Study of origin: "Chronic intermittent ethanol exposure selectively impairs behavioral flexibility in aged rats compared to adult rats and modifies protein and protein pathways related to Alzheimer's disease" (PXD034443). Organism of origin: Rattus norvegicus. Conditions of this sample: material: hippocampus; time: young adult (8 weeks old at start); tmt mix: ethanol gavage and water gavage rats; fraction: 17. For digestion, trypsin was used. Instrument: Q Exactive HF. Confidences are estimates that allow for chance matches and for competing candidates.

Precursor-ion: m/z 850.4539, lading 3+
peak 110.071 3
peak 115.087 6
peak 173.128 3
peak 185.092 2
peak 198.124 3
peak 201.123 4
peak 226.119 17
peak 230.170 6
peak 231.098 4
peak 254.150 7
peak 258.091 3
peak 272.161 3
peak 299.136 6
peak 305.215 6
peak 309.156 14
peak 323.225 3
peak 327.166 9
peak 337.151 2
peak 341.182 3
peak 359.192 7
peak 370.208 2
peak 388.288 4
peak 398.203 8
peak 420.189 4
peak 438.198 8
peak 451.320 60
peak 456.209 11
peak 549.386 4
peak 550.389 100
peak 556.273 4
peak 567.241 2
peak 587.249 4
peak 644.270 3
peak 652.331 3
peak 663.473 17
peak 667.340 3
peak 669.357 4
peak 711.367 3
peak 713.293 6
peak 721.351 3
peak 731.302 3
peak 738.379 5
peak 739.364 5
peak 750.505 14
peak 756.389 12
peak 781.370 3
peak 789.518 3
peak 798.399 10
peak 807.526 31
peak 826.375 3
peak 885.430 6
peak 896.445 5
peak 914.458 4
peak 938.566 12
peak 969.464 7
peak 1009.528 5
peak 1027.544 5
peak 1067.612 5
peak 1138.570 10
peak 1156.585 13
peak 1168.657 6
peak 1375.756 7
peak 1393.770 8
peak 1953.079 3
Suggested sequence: ASISPSNVSALEPQTEMGSIVK[+304.2071]
Confidence: almost certain
Other candidates: none
Chemical formula: C103[13C]7H186N26[15N]2O38S; Monoisotopic mass: 2548.3379 Da; Source protein: Reticulon-4 (Rtn4, Q9JK11); Protein's organism: Rattus norvegicus; Order not shown by the fragments: A1-I3, P5-V8, S9-A10, P13-Q14
Assigned peaks:
550.389	y2
451.320	y1
807.526	y5
663.473	y3
226.119	internal PQ
309.156	internal PQT-18
750.505	y4
1156.585	b12
938.566	y6
756.389	b8
456.209	internal EPQT
1138.570	b12-18
327.166	internal PQT
1393.770	y10
398.203	internal PSNV
359.192	b4
1375.756	y10-18
254.150	b3-18
1168.657	y8
299.136	internal PSN
305.215	cleaved tag
896.445	b10-18
1027.544	b11
739.364	b8-17
1009.528	b11-18
738.379	b8-18
1067.612	y7
914.458	b10
201.123	internal SI
231.098	internal TE
587.249	internal PQTEM
556.273	internal PSNVSA
789.518	y5-18
341.182	b4-18
198.124	internal PQ-28
644.270	internal PQTEMG
272.161	b3
173.128	internal SI-28
185.092	internal SP